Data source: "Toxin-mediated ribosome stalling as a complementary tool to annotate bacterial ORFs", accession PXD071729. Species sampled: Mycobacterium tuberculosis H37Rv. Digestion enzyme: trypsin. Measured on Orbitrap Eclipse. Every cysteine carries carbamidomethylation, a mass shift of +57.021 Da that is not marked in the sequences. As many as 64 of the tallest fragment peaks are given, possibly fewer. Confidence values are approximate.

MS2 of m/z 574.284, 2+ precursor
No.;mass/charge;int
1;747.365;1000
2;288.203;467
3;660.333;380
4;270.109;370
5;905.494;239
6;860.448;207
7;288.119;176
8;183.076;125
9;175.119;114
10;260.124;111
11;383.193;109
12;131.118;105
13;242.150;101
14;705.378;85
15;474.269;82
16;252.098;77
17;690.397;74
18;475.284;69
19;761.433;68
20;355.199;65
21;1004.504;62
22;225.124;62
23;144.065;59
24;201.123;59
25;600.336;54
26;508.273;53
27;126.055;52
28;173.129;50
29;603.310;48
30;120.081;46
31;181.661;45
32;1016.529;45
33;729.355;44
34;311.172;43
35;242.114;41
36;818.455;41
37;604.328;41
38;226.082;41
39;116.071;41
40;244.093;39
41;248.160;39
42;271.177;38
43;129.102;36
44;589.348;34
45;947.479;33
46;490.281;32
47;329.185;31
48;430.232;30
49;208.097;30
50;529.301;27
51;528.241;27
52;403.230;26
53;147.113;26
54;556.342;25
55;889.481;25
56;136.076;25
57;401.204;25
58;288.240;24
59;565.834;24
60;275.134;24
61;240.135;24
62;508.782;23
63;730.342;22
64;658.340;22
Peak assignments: 175.119: y1 | 288.203: y2 | 403.230: y3 | 474.269: y4 | 603.310: y5 | 660.333: y6 | 747.365: y7 | 860.448: y8 | 947.479: y9 | 1004.504: y10 | 144.065: b1 | 288.119: b3 | 401.204: b4 | 271.177: y2-NH3 | 729.355: y7-H2O | 730.342: y7-NH3 | 183.076: b2-H2O | 270.109: b3-H2O | 383.193: b4-H2O | 116.071: a1 | 260.124: a3 | 173.129: internal SI-CO | 201.123: internal SI
ID: (ac)-TGSISGEADLR
Confidence: very high
Lower-ranked matches: n/a
Chemical formula: C46H78N14O20; Matched intensity: 64%; Backbone bonds with an ion: 10 of 10; From protein: Phenolphthiocerol/phthiocerol polyketide synthase subunit A (ppsA, P9WQE7); Precursor neutral mass: 1146.553 Da; Residues whose order the peaks leave open: none
Likely also present: AADQATVAMLR (2+), giving 490.281: y4 | 589.348: y5 | 690.397: y6 | 761.433: y7